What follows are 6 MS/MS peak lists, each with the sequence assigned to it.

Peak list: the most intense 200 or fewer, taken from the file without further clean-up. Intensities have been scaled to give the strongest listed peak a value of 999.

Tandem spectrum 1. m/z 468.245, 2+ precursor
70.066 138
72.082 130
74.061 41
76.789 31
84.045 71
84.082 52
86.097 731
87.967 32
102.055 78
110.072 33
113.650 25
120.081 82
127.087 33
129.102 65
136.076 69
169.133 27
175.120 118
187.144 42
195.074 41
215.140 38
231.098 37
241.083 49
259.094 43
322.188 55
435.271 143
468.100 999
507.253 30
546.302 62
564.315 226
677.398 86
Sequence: EEIELFR [0.99]
Intensity explained: 49%
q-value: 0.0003
Fragment annotation: 175.120 (y1); 322.188 (y2); 435.271 (y3); 564.315 (y4); 677.398 (y5); 259.094 (b2); 546.302 (y4-H2O); 241.083 (b2-H2O); 102.055 (a1); 231.098 (a2); 84.045 (immonium E-H2O); 86.097 (immonium L/I); 120.081 (immonium F)

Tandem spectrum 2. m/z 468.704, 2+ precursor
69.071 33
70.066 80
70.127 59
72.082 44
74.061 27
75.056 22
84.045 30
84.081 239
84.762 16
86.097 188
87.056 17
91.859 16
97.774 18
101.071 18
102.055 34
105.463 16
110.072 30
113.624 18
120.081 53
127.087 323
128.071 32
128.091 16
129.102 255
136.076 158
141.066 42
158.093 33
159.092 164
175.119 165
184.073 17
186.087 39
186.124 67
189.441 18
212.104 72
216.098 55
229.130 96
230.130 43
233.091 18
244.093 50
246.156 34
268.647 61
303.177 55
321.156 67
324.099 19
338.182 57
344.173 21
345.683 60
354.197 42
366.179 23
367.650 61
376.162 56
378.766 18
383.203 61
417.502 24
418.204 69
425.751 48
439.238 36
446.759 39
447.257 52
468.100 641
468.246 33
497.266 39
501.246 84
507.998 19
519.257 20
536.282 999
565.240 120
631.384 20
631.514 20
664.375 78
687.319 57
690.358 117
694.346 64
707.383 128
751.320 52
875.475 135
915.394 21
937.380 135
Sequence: GGAWM[Oxidation]DGAR [0.99]
Intensity explained: 16%
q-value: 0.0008
Fragment annotation: 175.119 (y1); 246.156 (y2); 303.177 (y3); 418.204 (y4); 565.240 (y5); 751.320 (y6); 376.162 (y6(2+)); 186.087 (b3); 229.130 (y2-NH3); 687.319 (y6-CH4SO); 367.650 (y6-NH3(2+)); 87.056 (a2); 158.093 (a3); 159.092 (immonium W)

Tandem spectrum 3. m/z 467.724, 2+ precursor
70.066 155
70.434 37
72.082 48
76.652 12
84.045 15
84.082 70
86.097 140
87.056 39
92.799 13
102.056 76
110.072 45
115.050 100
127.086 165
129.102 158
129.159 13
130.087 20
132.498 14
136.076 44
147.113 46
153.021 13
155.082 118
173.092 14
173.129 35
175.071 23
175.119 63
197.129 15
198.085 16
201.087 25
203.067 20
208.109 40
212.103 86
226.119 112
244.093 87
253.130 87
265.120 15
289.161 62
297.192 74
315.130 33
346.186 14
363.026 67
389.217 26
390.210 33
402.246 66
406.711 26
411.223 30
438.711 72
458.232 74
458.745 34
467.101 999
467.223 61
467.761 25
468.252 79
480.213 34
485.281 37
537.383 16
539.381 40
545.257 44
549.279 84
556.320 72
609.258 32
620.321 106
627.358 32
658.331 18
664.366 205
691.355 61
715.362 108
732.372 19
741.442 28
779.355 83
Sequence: GGEAAM[Oxidation]IGGR [0.99]
Intensity explained: 23%
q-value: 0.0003
Protein's organism: Pseudomonas aeruginosa
Fragment annotation: 175.119 (y1); 289.161 (y3); 402.246 (y4); 549.279 (y5); 620.321 (y6); 691.355 (y7); 346.186 (y7(2+)); 115.050 (b2); 244.093 (b3); 315.130 (b4); 485.281 (y5-CH4SO); 556.320 (y6-CH4SO); 627.358 (y7-CH4SO); 87.056 (a2); 84.045 (immonium E-H2O); 86.097 (immonium L/I); 102.056 (immonium E)

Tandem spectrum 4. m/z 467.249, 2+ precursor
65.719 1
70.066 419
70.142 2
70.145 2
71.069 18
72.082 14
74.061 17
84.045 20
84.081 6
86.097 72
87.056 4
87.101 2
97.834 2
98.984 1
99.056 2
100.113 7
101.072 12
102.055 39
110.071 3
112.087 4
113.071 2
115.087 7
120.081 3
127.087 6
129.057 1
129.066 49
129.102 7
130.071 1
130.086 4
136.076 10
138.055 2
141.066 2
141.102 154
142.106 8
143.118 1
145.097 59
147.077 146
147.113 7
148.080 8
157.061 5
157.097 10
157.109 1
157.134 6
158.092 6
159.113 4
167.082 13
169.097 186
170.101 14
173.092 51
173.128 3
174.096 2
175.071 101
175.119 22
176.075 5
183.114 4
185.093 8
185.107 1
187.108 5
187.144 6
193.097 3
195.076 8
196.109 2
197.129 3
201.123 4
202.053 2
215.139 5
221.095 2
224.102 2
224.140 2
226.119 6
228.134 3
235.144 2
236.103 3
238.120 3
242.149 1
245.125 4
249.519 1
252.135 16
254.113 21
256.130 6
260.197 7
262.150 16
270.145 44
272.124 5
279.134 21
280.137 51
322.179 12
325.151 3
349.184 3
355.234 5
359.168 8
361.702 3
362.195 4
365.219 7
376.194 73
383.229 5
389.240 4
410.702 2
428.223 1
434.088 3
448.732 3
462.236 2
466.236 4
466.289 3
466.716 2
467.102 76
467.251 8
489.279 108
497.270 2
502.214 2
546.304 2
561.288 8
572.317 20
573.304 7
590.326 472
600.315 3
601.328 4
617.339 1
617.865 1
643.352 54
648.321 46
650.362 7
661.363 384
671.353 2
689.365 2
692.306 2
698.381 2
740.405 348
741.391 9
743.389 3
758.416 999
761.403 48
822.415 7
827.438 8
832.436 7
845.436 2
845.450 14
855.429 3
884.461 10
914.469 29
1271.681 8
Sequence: TALSGDELK [0.90]
Intensity explained: 9%
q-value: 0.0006
Protein's organism: Pseudomonas aeruginosa
Fragment annotation: 147.113 (y1); 260.197 (y2); 389.240 (y3); 561.288 (y5); 648.321 (y6); 761.403 (y7); 832.436 (y8); 173.092 (b2); 129.102 (y1-H2O); 130.086 (y1-NH3); 743.389 (y7-H2O); 74.061 (a1); 145.097 (a2); 467.251 (precursor(2+)); 84.045 (immonium E-H2O); 84.081 (immonium K-NH3); 86.097 (immonium L/I); 102.055 (immonium E); 87.101 (immonium L/I+i); 174.096 (b2+i)

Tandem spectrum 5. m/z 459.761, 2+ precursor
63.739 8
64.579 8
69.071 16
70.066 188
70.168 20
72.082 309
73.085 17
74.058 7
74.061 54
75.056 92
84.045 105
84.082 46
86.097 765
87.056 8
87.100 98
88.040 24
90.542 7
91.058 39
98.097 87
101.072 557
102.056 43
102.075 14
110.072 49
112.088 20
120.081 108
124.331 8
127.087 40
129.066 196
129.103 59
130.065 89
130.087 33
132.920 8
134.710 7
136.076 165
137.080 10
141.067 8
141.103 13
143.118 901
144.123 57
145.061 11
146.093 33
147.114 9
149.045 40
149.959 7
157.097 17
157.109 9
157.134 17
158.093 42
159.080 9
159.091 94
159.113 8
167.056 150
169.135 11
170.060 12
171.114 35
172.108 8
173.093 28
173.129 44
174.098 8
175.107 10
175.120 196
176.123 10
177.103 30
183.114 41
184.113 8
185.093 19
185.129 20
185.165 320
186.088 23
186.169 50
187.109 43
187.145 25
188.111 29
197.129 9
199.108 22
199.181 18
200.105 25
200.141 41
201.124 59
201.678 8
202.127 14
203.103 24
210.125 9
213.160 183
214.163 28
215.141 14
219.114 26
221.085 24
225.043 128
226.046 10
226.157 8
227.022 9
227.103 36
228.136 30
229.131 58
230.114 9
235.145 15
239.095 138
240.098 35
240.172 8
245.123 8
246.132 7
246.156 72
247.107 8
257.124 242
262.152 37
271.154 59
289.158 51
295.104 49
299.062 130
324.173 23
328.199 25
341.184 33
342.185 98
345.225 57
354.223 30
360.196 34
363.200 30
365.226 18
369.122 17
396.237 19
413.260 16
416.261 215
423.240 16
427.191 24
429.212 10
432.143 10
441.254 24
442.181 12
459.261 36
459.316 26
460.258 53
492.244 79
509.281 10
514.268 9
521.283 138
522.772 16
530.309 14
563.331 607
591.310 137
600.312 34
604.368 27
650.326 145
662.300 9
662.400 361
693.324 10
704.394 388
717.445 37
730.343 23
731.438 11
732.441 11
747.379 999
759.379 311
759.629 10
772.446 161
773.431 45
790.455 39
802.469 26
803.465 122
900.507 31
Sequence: GAQVFAVAR [0.99]
Intensity explained: 28%
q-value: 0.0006
Fragment annotation: 175.120 (y1); 246.156 (y2); 345.225 (y3); 416.261 (y4); 563.331 (y5); 662.400 (y6); 790.455 (y7); 129.066 (b2); 257.124 (b3); 157.109 (y1-H2O); 158.093 (y1-NH3); 328.199 (y3-NH3); 773.431 (y7-NH3); 101.072 (a2); 229.131 (a3); 72.082 (immonium V); 84.045 (immonium Q-NH3); 112.088 (immonium R-NH3); 120.081 (immonium F); 73.085 (immonium V+i); 102.075 (a2+i); 176.123 (y1+i)

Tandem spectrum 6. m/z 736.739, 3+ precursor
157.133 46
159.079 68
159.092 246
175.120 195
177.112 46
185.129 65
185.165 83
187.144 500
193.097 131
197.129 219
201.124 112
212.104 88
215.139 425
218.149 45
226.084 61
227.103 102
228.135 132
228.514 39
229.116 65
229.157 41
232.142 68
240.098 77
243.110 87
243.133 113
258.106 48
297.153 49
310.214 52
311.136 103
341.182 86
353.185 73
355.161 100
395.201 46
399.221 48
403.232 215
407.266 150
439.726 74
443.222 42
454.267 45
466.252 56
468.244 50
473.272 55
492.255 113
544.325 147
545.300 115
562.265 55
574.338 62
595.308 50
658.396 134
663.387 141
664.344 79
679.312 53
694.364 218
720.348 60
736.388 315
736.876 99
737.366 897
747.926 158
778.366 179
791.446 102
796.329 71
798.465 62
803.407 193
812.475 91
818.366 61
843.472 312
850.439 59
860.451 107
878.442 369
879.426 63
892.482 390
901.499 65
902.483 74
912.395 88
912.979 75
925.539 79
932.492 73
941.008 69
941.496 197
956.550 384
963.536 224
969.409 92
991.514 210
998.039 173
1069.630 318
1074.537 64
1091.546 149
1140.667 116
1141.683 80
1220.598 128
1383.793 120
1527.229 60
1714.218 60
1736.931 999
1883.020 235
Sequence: ITIGSPEQNQALLDALHFLK [0.90]
Intensity explained: 33%
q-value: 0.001
Protein's organism: Pseudomonas aeruginosa
Fragment annotation: 407.266 (y3); 544.325 (y4); 843.472 (y7); 956.550 (y8); 1069.630 (y9); 1140.667 (y10); 1736.931 (y15); 941.008 (y17(2+)); 215.139 (b2); 860.451 (y15-NH3(2+)); 932.492 (y17-NH3(2+)); 197.129 (b2-H2O); 310.214 (b3-H2O); 454.267 (b5-H2O); 892.482 (b17-H2O(2+)); 187.144 (a2); 355.161 (PEQ internal)

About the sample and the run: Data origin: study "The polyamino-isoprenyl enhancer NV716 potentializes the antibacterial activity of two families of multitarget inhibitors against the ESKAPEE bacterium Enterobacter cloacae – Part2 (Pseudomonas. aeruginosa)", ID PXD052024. The sample material stems from Pseudomonas aeruginosa BWHPSA046. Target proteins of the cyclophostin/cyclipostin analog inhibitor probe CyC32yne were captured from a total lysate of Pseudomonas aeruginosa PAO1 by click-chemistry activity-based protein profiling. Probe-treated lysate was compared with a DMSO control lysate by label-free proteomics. Protein digestion was performed with trypsin. Spectrometer: Q Exactive Plus. Charge deconvolution was applied to those fragments whose charge was readable.